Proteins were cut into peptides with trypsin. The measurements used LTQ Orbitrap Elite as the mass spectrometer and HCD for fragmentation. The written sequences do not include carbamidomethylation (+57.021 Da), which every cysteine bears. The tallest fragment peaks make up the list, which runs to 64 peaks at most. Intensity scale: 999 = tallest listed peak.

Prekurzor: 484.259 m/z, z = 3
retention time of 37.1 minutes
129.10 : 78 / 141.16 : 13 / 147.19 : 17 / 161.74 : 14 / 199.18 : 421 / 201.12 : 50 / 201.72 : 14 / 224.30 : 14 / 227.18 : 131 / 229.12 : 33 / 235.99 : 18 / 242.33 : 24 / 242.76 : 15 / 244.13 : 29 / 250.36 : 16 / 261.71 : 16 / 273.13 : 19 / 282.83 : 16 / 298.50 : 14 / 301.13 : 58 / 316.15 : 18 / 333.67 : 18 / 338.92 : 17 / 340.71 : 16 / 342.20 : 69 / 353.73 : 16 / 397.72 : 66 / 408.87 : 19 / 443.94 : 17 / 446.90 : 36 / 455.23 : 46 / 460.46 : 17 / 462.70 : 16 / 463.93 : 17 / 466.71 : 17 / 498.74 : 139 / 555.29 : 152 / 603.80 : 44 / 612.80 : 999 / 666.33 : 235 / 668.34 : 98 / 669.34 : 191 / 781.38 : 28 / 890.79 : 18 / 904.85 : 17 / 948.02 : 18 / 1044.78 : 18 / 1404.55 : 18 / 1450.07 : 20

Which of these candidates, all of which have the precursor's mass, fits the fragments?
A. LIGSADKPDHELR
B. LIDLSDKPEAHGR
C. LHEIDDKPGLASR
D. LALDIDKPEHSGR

B.

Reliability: secure
Peak identities: 666.33: y6, 333.67: y6(2+), 397.72: y7(2+), 455.23: y8(2+), 498.74: y9(2+), 555.29: y10(2+), 612.80: y11(2+), 408.87: y11(3+), 669.34: y12(2+), 227.18: b2, 342.20: b3, 603.80: y11-H2O(2+), 199.18: a2, 201.12: int. LS, 229.12: int. ID, 244.13: int. DK, 316.15: int. DLS